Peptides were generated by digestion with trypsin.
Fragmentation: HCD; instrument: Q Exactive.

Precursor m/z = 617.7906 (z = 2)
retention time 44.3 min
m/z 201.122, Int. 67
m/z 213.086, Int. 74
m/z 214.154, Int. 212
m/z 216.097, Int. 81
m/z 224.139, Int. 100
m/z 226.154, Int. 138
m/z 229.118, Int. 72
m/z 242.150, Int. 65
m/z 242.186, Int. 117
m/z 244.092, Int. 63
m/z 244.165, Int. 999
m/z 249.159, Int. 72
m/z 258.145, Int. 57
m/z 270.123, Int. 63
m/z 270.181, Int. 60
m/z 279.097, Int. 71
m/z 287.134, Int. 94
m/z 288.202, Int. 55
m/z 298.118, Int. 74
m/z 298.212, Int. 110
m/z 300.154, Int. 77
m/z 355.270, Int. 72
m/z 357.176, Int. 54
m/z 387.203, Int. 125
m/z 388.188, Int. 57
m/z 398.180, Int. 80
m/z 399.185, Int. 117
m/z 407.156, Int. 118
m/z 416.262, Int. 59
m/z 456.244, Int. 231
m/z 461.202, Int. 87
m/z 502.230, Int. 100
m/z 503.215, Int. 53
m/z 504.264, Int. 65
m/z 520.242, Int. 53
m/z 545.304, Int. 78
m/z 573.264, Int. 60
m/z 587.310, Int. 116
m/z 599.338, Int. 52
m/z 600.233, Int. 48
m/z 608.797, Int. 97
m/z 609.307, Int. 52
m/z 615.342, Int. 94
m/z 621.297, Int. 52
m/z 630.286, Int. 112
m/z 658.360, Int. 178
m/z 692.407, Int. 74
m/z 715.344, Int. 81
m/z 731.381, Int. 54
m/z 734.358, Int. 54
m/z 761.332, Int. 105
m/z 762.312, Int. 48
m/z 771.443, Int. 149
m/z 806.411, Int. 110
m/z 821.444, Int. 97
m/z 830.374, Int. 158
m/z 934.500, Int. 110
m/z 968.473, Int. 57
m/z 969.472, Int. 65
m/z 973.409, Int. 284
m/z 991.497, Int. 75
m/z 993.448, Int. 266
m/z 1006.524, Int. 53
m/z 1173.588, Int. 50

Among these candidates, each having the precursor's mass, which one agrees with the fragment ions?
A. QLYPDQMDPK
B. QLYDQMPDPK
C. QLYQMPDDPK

The answer is B.

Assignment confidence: secure, 99%
Labelled peaks: 213.086 -> int PD; 214.154 -> a2; 216.097 -> int DQ-CO; 224.139 -> b2-H2O; 226.154 -> y2-H2O; 242.150 -> b2; 244.092 -> int DQ; 244.165 -> y2; 279.097 -> int YD; 387.203 -> b3-H2O; 388.188 -> b3-NH3; 407.156 -> int YDQ; 456.244 -> y4; 502.230 -> b4-H2O; 503.215 -> b4-NH3; 520.242 -> b4; 608.797 -> precursor-H2O 2+; 630.286 -> b5-H2O; 715.344 -> y6; 761.332 -> b6-H2O; 762.312 -> b6-NH3; 830.374 -> y7; 973.409 -> b8-H2O; 993.448 -> y8